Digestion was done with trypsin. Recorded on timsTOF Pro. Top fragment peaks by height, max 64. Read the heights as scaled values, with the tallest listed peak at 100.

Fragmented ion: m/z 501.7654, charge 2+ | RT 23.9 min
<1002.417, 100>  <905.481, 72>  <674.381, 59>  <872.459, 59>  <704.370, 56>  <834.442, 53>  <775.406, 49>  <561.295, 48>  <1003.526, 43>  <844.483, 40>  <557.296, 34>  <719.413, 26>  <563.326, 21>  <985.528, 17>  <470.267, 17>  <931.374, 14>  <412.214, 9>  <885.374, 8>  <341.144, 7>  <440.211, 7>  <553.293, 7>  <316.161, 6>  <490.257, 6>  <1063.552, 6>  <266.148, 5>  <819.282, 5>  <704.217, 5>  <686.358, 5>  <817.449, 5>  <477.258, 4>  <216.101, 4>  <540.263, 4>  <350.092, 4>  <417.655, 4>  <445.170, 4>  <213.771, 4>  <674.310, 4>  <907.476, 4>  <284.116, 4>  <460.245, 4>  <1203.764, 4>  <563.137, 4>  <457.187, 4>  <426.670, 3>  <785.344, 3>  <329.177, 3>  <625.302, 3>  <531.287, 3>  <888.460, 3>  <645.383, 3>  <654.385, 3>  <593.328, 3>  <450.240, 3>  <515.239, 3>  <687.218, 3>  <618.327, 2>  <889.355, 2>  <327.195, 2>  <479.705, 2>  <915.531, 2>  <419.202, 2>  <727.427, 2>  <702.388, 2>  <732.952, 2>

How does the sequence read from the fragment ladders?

Neutral mass 1001.516 Da (precursor m/z 501.7654, 2+).

y fragments, read from the C-terminus, starting with one water and one proton (19.018):
y? 450.240: +431.222 = residues not identified by this step
y? 563.326: +113.086 = L/I
y? 719.413: +156.087 = perhaps R, or G + V (order unknown)
y? 834.442: +115.029 = D
y? 905.481: +71.039 = A
MH+ minus the last y ion: 97.04 = P

We read the b series from the N-terminus, starting from a proton (1.007):
b? 341.144: +340.137 = residues not identified by this step
b? 440.211: +99.067 = V
b? 553.293: +113.082 = L/I
What is left from the last b ion to MH+ less water: 431.22 = residues not identified by this step

Across the two ladders, b 341.144 to the complement of y 719.413: 57.03 = G

Reading, N- to C-terminus: PADGVL[431.222 Da] (unresolved stretches are given as masses). Any L could be I.

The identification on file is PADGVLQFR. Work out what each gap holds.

The gap of 431.222 is QFR, calculated 431.228.
Its calculated mass is 1001.529 Da, and the precursor gives 1001.516.

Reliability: 99%
What each peak is:
mz,ion
450.240,y3
563.326,y4
719.413,y6
834.442,y7
905.481,y8
341.144,b4
440.211,b5
553.293,b6
702.388,y6-NH3
888.460,y8-NH3
412.214,a5